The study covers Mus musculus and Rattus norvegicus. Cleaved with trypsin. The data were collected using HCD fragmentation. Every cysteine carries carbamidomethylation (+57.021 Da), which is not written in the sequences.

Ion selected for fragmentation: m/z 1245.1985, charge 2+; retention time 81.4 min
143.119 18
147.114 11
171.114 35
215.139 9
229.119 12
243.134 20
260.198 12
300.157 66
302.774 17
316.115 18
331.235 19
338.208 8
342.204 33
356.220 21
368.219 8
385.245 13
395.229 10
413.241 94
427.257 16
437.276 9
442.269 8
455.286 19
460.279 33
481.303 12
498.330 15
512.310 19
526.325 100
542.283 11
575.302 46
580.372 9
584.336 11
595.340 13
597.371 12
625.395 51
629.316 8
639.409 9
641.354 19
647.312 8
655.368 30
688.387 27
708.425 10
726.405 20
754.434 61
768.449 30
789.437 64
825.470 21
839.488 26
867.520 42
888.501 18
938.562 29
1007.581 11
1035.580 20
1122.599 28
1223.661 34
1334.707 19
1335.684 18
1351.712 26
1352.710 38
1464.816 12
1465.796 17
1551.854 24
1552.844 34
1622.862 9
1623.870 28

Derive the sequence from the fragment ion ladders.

The 2+ precursor at m/z 1245.1985 corresponds to a neutral mass of 2488.382 Da.

y ladder, read from the C-terminal end, beginning with water plus a proton (19.018):
y1 147.114: +128.096 = K
y2 260.198: +113.084 = L/I
y3 331.235: +71.037 = A
y4 460.279: +129.044 = E
y5 575.302: +115.023 = D
y6 688.387: +113.085 = L/I
y7 789.437: +101.050 = T
y8 888.501: +99.064 = V
y9 1035.580: +147.079 = F
y10 1122.599: +87.019 = S
y11 1223.661: +101.062 = T
y12 1351.712: +128.051 = Q
y(n) 1622.862: +271.150 = a gap that this step does not resolve
What remains between the final y ion and the whole peptide (MH+)? 866.53 = a gap that this step does not resolve

The b series is read from the N-terminus and starts from a proton (1.007):
b2 171.114: +170.107 = possibly A + V, or G + L/I (order not shown)
b3 300.157: +129.043 = E
b4 413.241: +113.084 = L/I
b5 526.325: +113.084 = L/I
b6 625.395: +99.070 = V
b7 754.434: +129.039 = E
b8 867.520: +113.086 = L/I
b9 938.562: +71.042 = A

The complement of y 1351.712 lies 200.12 from b 938.562: possibly L/I + S, or T + V (order not shown)

Putting the steps together: <170.107>ELLVELA<200.12>QTSFVTLDEALK. This is not a full sequence. Any L could be I.

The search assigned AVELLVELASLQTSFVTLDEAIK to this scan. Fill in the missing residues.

170.107: AV, 170.106 by calculation
200.12: SL, 200.116 by calculation
Whole peptide: calculated 2488.368 Da, measured 2488.382.

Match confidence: 0.99
Peak identities: 147.114 [y1], 260.198 [y2], 331.235 [y3], 460.279 [y4], 575.302 [y5], 688.387 [y6], 789.437 [y7], 888.501 [y8], 1035.580 [y9], 1122.599 [y10], 1223.661 [y11], 1351.712 [y12], 1464.816 [y13], 1551.854 [y14], 1622.862 [y15], 171.114 [b2], 300.157 [b3], 413.241 [b4], 526.325 [b5], 625.395 [b6], 754.434 [b7], 867.520 [b8], 938.562 [b9], 442.269 [y4-H2O], 1334.707 [y12-NH3], 395.229 [b4-H2O], 1007.581 [b10-H2O], 143.119 [a2], 385.245 [a4], 498.330 [a5], 215.139 [TL internal], 229.119 [VE internal], 243.134 [EL internal], 316.115 [DEA internal], 338.208 [ELL-H2O internal], 342.204 [VEL internal], 356.220 [ELL internal], 455.286 [VELL internal], 1352.710 [y12 isotope]